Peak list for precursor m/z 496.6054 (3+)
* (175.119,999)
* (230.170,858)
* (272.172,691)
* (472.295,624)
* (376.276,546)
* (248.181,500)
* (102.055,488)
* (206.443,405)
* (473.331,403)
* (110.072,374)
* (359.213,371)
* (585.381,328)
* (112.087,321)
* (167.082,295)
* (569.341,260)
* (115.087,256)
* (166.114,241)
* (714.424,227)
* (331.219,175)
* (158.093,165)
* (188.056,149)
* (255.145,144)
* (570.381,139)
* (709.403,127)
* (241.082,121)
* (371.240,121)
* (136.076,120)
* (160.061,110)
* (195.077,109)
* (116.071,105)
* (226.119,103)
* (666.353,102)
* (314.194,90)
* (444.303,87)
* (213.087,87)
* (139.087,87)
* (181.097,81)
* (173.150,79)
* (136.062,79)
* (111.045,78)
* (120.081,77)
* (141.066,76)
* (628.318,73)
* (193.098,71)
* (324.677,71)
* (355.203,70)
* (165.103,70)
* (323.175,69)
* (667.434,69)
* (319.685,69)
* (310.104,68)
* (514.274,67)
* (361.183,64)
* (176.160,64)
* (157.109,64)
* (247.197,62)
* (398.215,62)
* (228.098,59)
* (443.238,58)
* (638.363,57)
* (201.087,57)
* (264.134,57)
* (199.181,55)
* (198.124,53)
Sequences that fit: none found
Observed mass: 1486.794 Da

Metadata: Species: Homo sapiens. Recorded for this sample: strain: MCF-7; material: cells; mixed conditions: estrogen; estrogen plus rapamycin. For these measurements the instrument was Q Exactive.